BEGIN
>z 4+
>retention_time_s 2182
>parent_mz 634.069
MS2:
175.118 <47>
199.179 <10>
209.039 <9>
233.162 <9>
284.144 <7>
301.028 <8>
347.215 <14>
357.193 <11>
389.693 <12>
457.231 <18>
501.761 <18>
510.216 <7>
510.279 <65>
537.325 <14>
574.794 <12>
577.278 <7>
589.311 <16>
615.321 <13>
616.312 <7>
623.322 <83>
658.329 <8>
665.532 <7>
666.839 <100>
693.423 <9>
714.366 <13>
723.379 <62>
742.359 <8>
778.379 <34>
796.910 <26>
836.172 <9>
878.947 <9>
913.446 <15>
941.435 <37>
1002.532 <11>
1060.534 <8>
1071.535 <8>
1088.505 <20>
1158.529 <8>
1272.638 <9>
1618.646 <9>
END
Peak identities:
- 175.118: y1
- 284.144: b6^2
- 347.215: y5^2
- 389.693: b9^2
- 501.761: y8-NH3^2
- 510.279: y8^2
- 537.325: y4
- 574.794: y9^2
- 623.322: y10^2
- 658.329: y11-NH3^2
- 666.839: y11^2
- 693.423: y5
- 714.366: y12-H2O^2
- 723.379: y12^2
- 778.379: b9
- 796.910: y13^2
- 913.446: a10
- 941.435: b10
- 1088.505: b11
Leading candidate: TLHGTGGPGYFLSPEPNDRPHKR
Probability correct: 0.99
Matched intensity: 75%
Bond coverage: 11 of 22
Source protein: Peptidyl-prolyl cis-trans isomerase (ppiC, A0A0K2GG93)
Residues: 88-110
Neutral mass: 2532.247 Da
Order not shown by the fragments: T1-G6, G7-G9, P16-D18, P20-K22

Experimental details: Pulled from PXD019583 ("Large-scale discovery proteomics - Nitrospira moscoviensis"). Species sampled: Nitrospira moscoviensis. Recorded for this sample: run type: fraction series; strain: M-1; genome: NZ_CP011801.1; material: cells; medium: NOB mineral salts medium with nitrite; setting: membrane bioreactor, steady state; extract: soluble protein fraction, high pH reversed-phase fractionated; fraction: high pH fraction 6. The digestion used trypsin. Instrument: Q Exactive.